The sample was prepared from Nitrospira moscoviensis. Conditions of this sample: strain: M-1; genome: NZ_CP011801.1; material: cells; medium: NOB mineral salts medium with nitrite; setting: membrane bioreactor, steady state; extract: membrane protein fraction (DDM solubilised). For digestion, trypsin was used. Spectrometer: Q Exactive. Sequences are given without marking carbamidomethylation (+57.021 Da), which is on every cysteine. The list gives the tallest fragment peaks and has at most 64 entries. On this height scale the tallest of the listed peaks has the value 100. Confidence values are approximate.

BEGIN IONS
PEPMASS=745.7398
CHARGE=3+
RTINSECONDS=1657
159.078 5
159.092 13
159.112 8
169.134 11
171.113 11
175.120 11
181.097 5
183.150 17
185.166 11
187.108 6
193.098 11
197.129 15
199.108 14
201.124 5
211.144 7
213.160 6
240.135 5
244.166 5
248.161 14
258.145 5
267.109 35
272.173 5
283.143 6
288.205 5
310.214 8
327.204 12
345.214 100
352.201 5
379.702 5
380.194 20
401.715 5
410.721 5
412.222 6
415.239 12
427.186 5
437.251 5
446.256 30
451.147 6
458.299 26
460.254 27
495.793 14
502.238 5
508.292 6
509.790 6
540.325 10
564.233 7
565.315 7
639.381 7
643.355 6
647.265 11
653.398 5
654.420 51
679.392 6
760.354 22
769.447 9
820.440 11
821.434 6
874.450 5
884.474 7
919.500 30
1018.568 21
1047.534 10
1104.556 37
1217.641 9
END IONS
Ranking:
- (fo)-THLKGPTGVVIGYDDPVLPTK	0.85
Mods: formylation on the N-terminus
Calculated mass: 2234.1947 Da
Precursor error: +1.3 ppm
Share of listed intensity explained: 71%
Cleavages seen: 15 of 20
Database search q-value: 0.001
Protein match: Multifunctional fusion protein (rplJL, A0A0K2G9H7)
Position in protein: 72-92
Taxon: Nitrospira moscoviensis
Order not shown by the fragments: T1-H2, P6-G8, P16-V17, T20-K21
Fragment ions: 159.078 -> TG internal | 169.134 -> PV-CO internal | 171.113 -> IG internal | 181.097 -> PT-H2O internal | 183.150 -> LP-CO internal | 185.166 -> VI-CO internal | 197.129 -> PV internal | 199.108 -> PT internal | 211.144 -> LP internal | 213.160 -> VI internal | 240.135 -> TGV-H2O internal | 248.161 -> y(2) | 258.145 -> TGV internal | 267.109 -> b(2) | 310.214 -> PVL internal | 327.204 -> y(3)-H2O | 345.214 -> y(3) | 352.201 -> a(3) | 380.194 -> b(3) | 401.715 -> b(8)-H2O 2+ | 410.721 -> b(8) 2+ | 427.186 -> DDPV internal | 451.147 -> GYDD internal | 458.299 -> y(4) | 460.254 -> b(9) 2+ | 508.292 -> b(4) | 509.790 -> b(10) 2+ | 565.315 -> b(5) | 654.420 -> y(6) | 769.447 -> y(7) | 820.440 -> b(8) | 884.474 -> y(8) | 919.500 -> b(9) | 1018.568 -> b(10) | 1047.534 -> y(9) | 1104.556 -> y(10) | 1217.641 -> y(11)